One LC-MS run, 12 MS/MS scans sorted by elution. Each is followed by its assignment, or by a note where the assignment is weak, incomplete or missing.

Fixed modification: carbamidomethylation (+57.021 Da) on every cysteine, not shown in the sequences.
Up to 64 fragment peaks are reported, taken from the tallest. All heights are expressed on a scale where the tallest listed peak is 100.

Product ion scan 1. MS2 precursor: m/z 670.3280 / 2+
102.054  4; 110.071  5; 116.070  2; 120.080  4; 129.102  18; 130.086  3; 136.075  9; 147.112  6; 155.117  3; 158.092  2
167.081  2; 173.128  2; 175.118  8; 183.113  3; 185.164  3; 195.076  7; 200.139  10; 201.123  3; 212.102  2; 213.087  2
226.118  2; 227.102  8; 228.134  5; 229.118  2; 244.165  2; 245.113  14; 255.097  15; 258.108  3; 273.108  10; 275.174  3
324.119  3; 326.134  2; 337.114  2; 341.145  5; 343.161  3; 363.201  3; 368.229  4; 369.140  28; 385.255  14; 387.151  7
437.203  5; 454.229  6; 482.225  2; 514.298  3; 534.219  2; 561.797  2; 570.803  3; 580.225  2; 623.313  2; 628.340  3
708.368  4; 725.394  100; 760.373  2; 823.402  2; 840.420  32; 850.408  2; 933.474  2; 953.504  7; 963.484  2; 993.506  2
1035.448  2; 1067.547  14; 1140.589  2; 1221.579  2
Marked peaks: 175.118 -> y_1, 385.255 -> y_3, 514.298 -> y_4, 628.340 -> y_5, 725.394 -> y_6, 363.201 -> y_6²⁺, 840.420 -> y_7, 953.504 -> y_8, 1067.547 -> y_9, 273.108 -> b_2, 387.151 -> b_3, 158.092 -> y_1-NH3, 368.229 -> y_3-NH3, 708.368 -> y_6-NH3, 255.097 -> b_2-H2O, 369.140 -> b_3-H2O, 482.225 -> b_4-H2O, 102.054 -> a_1, 245.113 -> a_2, 200.139 -> int. NI-CO, 201.123 -> int. ID-CO, 212.102 -> int. PN, 213.087 -> int. DP, 227.102 -> int. EP, 228.134 -> int. NI, 229.118 -> int. ID, 258.108 -> int. E[Methyl]N, 341.145 -> int. PNE, 343.161 -> int. NID, 454.229 -> int. NEPL
Plausible peptides: {"EE[Methyl]NIDPNEPLR": "45%", "E[Methyl]ENIDPNEPLR": "45%"}
Too few site-determining ions to place the modification firmly.

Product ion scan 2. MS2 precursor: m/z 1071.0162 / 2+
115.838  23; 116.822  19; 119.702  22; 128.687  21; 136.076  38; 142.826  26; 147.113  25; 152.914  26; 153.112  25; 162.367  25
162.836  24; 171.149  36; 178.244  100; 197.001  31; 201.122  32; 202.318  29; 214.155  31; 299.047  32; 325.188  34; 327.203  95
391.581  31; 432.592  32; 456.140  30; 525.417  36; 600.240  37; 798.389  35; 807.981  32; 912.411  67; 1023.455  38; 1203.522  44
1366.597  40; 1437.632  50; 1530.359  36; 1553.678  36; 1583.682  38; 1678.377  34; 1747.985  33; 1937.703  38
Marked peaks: 147.113 -> y_1, 912.411 -> y_8, 1203.522 -> y_10, 1366.597 -> y_11, 1437.632 -> y_12, 327.203 -> b_3, 1023.455 -> y_9-NH3, 1583.682 -> y_13-NH3, 171.149 -> a_2, 136.076 -> imm. Y
Plausible peptides: {"VVQLTYAYYQNGN[Deamidated]HNIDK": "30%", "VVQLTYAYYQN[Deamidated]GNHNIDK": "30%", "VVQLTYAYYQNGNHN[Deamidated]IDK": "25%"}
Too few site-determining ions to place the modification firmly.

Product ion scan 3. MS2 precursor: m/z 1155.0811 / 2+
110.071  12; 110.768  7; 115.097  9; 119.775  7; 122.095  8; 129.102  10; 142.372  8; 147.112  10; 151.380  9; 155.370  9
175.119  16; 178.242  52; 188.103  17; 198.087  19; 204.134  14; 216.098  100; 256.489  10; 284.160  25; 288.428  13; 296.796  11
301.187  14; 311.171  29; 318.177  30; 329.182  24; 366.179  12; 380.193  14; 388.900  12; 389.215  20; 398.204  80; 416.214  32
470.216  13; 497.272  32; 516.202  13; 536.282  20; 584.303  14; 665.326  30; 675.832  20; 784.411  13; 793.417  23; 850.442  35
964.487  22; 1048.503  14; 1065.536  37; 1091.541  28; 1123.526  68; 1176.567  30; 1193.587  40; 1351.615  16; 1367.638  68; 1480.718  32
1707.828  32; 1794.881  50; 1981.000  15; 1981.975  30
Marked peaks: none made
Plausible peptides: none found

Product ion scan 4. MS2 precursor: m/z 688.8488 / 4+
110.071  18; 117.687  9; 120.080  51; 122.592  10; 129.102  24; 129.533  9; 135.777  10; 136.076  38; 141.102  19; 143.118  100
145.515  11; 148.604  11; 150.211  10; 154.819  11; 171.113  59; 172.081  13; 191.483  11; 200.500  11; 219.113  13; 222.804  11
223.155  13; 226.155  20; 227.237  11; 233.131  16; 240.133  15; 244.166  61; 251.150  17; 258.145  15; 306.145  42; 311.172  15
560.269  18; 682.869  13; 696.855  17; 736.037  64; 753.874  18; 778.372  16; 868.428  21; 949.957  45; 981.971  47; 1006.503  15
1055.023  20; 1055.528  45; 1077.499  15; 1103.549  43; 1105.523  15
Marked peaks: 244.166 -> y_2, 753.874 -> y_12²⁺, 868.428 -> y_14²⁺, 949.957 -> y_15²⁺, 1006.503 -> y_16²⁺, 1055.023 -> y_17²⁺, 1103.549 -> y_18²⁺, 736.037 -> y_18³⁺, 171.113 -> b_2, 258.145 -> b_3, 129.102 -> y_1-H2O, 226.155 -> y_2-H2O, 240.133 -> b_3-H2O, 311.172 -> b_4-H2O, 143.118 -> a_2, 219.113 -> int. AF, 223.155 -> int. LH-CO, 251.150 -> int. LH, 306.145 -> int. SAF, 110.071 -> imm. H, 120.080 -> imm. F, 136.076 -> imm. Y, 1055.528 -> y_17²⁺ isotope
Plausible peptides: {"AVSAFAPPIYTQDFNLHHQE[Methyl]VEPK": "15%", "AVSAFAPPIYTQDFNLHHQEVE[Methyl]PK": "15%"}
Too few site-determining ions to place the modification firmly.

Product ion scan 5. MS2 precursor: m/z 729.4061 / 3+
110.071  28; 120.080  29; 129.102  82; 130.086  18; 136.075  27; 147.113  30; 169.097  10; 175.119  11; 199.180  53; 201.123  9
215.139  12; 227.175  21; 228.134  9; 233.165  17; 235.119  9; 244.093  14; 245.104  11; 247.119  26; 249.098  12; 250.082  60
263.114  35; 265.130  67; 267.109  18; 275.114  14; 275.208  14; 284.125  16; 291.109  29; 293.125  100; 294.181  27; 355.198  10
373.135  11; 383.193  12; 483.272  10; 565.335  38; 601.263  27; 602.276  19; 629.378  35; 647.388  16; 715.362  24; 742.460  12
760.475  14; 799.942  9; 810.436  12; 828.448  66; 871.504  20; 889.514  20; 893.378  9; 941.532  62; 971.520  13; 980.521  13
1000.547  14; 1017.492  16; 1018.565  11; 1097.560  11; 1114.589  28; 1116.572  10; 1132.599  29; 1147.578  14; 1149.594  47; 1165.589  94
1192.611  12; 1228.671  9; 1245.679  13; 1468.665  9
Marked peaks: 147.113 -> y_1, 275.208 -> y_2, 647.388 -> y_5, 760.475 -> y_6, 889.514 -> y_7, 1018.565 -> y_8, 1132.599 -> y_9, 1245.679 -> y_10, 980.521 -> y_17²⁺, 227.175 -> b_2, 828.448 -> b_8, 941.532 -> b_9, 129.102 -> y_1-H2O, 130.086 -> y_1-NH3, 871.504 -> y_7-H2O, 1000.547 -> y_8-H2O, 1114.589 -> y_9-H2O, 1228.671 -> y_10-NH3, 971.520 -> y_17-H2O²⁺, 810.436 -> b_8-H2O, 199.180 -> a_2, 373.135 -> int. NEE
Plausible peptides: {"LLTDKGAEILNEEIW[Oxidation]GLKK": "70%"}

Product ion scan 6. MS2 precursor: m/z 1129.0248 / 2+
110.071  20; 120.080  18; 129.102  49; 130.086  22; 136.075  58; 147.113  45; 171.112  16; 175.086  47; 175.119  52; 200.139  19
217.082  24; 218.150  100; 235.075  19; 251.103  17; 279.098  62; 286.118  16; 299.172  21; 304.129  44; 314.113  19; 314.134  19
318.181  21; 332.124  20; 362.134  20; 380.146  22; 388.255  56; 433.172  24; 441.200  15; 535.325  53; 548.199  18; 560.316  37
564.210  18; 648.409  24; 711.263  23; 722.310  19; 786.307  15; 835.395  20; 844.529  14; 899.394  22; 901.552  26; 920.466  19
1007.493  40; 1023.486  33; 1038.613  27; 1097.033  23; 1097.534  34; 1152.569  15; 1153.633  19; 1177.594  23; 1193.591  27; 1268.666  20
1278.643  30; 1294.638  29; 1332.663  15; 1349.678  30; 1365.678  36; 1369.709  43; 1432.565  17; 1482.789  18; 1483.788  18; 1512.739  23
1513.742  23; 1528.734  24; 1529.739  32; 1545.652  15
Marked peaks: 147.113 -> y_1, 218.150 -> y_2, 388.255 -> y_4, 535.325 -> y_5, 648.409 -> y_6, 1332.663 -> y_12, 279.098 -> b_2, 380.146 -> b_3, 711.263 -> b_5, 129.102 -> y_1-H2O, 130.086 -> y_1-NH3, 200.139 -> y_2-H2O, 844.529 -> y_8-CH4SO, 901.552 -> y_9-CH4SO, 1038.613 -> y_10-CH4SO, 1153.633 -> y_11-CH4SO, 1268.666 -> y_12-CH4SO, 1369.709 -> y_13-CH4SO, 1482.789 -> y_14-CH4SO, 362.134 -> b_3-H2O, 564.210 -> b_4-H2O, 1432.565 -> b_12-CH4SO, 1545.652 -> b_13-CH4SO, 251.103 -> a_2, 1097.033 -> precursor-CH4SO²⁺, 318.181 -> int. IFG, 433.172 -> int. TW[Oxidation]E, 548.199 -> int. DTW[Oxidation]E, 110.071 -> imm. H, 120.080 -> imm. F, 136.075 -> imm. Y, 1097.534 -> precursor-CH4SO²⁺ isotope, 1483.788 -> y_14-CH4SO isotope
Plausible peptides: {"YDTW[Oxidation]ELTDDHGM[Oxidation]LIFGIAK": "75%"}

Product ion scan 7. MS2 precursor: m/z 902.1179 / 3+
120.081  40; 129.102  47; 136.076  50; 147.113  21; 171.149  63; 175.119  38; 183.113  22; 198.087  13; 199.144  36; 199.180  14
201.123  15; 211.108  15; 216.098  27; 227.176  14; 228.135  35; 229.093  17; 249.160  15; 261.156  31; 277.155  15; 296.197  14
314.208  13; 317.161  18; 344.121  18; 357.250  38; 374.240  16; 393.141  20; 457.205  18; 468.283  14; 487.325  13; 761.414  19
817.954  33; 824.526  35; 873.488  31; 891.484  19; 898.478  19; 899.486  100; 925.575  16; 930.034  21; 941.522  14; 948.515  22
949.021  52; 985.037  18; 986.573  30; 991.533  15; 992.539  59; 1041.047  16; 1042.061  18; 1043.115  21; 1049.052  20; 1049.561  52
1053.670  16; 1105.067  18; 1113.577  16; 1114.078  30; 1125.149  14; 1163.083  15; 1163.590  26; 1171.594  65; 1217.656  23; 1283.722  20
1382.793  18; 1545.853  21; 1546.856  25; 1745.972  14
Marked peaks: 175.119 -> y_1, 761.414 -> y_12²⁺, 817.954 -> y_13²⁺, 899.486 -> y_14²⁺, 949.021 -> y_15²⁺, 992.539 -> y_16²⁺, 1049.561 -> y_17²⁺, 1114.078 -> y_18²⁺, 1171.594 -> y_19²⁺, 216.098 -> b_3, 1041.047 -> y_17-NH3²⁺, 1105.067 -> y_18-H2O²⁺, 1163.083 -> y_19-NH3²⁺, 198.087 -> b_3-H2O, 457.205 -> int. NNVE, 120.081 -> imm. F, 136.076 -> imm. Y, 1163.590 -> y_19-NH3²⁺ isotope
Plausible peptides: {"GGTFDENSVYINNVEVYRP[Oxidation]FLVR": "35%"}

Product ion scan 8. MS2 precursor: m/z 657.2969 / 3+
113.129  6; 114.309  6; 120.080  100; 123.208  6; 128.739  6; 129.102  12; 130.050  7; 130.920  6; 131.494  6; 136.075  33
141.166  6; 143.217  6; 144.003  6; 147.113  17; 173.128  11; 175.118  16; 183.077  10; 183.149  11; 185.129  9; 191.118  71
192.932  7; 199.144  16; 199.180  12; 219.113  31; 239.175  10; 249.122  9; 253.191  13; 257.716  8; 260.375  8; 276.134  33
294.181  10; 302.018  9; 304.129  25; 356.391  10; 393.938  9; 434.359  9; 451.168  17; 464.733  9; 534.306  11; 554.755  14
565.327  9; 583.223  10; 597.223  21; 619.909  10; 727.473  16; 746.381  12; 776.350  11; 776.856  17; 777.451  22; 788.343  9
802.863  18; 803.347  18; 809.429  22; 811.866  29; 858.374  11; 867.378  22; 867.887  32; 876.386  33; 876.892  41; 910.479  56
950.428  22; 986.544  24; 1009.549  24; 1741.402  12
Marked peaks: 147.113 -> y_1, 777.451 -> y_7, 776.350 -> y_13²⁺, 811.866 -> y_14²⁺, 876.386 -> y_15²⁺, 219.113 -> b_2, 129.102 -> y_1-H2O, 802.863 -> y_14-H2O²⁺, 803.347 -> y_14-NH3²⁺, 867.378 -> y_15-H2O²⁺, 191.118 -> a_2, 120.080 -> imm. F, 136.075 -> imm. Y, 776.856 -> y_13²⁺ isotope, 867.887 -> y_15-H2O²⁺ isotope, 876.892 -> y_15²⁺ isotope
Plausible peptides: {"AFEASELDYEPLYGSLK with a calcium ion in place of two protons (+37.947 Da) (unlocalised)": "40%"}

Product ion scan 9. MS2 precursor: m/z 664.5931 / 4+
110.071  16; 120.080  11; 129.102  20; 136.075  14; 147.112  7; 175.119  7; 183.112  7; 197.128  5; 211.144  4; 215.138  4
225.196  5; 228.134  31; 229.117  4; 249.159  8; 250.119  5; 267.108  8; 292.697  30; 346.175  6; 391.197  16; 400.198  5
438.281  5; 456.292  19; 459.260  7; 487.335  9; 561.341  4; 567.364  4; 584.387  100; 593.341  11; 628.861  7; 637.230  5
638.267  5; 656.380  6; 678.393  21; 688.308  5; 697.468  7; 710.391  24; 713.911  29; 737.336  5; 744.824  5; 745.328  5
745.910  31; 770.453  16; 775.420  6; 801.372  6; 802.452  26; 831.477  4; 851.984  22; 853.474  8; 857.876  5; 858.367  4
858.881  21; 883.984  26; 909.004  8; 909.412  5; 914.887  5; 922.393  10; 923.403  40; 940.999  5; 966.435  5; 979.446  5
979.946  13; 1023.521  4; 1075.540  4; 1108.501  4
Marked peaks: none made
Plausible peptides: unidentified

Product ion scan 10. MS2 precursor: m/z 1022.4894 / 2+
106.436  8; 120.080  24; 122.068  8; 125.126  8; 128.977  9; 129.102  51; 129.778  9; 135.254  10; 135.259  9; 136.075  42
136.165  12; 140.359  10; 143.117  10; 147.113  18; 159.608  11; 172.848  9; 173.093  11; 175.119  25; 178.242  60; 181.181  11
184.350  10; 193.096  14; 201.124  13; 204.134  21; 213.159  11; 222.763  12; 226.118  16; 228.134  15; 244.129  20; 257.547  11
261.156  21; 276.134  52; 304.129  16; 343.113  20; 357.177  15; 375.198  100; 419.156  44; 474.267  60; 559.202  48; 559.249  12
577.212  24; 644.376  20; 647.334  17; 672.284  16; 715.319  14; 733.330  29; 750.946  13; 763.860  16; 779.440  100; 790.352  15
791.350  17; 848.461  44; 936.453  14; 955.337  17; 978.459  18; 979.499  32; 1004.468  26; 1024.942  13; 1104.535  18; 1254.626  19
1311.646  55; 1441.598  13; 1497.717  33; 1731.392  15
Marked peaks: 147.113 -> y_1, 204.134 -> y_2, 261.156 -> y_3, 375.198 -> y_5, 474.267 -> y_6, 644.376 -> y_8, 848.461 -> y_10, 979.499 -> y_11, 1254.626 -> y_13, 1311.646 -> y_14, 1497.717 -> y_15, 304.129 -> b_2, 419.156 -> b_3, 733.330 -> b_5, 790.352 -> b_6, 129.102 -> y_1-H2O, 244.129 -> y_3-NH3, 715.319 -> b_5-H2O, 276.134 -> a_2, 213.159 -> int. IV, 120.080 -> imm. F, 136.075 -> imm. Y
Plausible peptides: {"[Delta:H(2)C(2)]-NYDKWGFQMGFGIVGGGGK": "90%"}
Mods: an acetaldehyde adduct on the N-terminus
Precursor error: -1.5 ppm
Matched intensity: 50%

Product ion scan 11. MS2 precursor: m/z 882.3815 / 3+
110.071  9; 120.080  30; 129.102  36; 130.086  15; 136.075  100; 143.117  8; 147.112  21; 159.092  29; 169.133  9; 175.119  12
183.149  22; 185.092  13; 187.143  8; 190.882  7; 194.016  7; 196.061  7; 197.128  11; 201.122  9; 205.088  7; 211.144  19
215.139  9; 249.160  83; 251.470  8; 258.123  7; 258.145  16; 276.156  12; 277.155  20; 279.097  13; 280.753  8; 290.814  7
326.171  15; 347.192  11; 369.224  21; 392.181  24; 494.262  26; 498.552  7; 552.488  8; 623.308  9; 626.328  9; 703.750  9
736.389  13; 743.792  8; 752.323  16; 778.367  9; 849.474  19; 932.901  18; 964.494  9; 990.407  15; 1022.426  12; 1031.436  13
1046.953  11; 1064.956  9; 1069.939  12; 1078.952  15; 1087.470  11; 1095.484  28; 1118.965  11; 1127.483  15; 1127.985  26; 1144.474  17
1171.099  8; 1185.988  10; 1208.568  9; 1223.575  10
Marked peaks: 147.112 -> y_1, 276.156 -> y_2, 347.192 -> y_3, 494.262 -> y_4, 623.308 -> y_5, 736.389 -> y_6, 849.474 -> y_7, 964.494 -> y_8, 1022.426 -> y_17²⁺, 1078.952 -> y_18²⁺, 1127.483 -> y_19²⁺, 277.155 -> b_2, 392.181 -> b_3, 129.102 -> y_1-H2O, 130.086 -> y_1-NH3, 258.145 -> y_2-H2O, 990.407 -> y_17-CH4SO²⁺, 1046.953 -> y_18-CH4SO²⁺, 1069.939 -> y_18-H2O²⁺, 1095.484 -> y_19-CH4SO²⁺, 1118.965 -> y_19-NH3²⁺, 249.160 -> a_2, 183.149 -> int. PL-CO, 211.144 -> int. PL, 279.097 -> int. YD, 326.171 -> int. DPL, 120.080 -> imm. F, 136.075 -> imm. Y, 1127.985 -> y_19²⁺ isotope
Plausible peptides: {"LYDPLDTENYM[Oxidation]ASNDLLEFAEK with a calcium ion in place of two protons (+37.947 Da); the site is not settled": "90%"}

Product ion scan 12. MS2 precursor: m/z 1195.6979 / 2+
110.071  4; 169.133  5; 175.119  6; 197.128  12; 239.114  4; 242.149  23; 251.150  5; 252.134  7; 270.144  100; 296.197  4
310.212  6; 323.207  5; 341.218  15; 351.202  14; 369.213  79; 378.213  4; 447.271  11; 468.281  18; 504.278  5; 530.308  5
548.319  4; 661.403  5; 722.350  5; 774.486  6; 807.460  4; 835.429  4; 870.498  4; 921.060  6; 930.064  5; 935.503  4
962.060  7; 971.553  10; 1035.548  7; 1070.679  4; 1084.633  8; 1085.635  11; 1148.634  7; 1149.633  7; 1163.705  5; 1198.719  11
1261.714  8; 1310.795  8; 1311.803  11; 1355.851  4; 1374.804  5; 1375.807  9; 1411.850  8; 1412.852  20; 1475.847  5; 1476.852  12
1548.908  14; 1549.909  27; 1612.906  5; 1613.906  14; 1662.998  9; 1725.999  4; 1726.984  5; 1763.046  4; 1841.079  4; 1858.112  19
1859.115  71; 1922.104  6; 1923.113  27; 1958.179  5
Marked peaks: none made
Plausible peptides: no peptide assigned

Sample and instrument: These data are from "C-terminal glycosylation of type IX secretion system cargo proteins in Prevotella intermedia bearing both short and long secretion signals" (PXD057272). Taxonomy: Prevotella intermedia ATCC 25611 = DSM 20706. Sample details: strain: ATCC 25611; medium: brain-heart infusion and tryptic soy broth with hemin, vitamin K and cysteine; time: 24 h growth. Peptides were produced with trypsin as the protease. Which instrument? Orbitrap Fusion Lumos.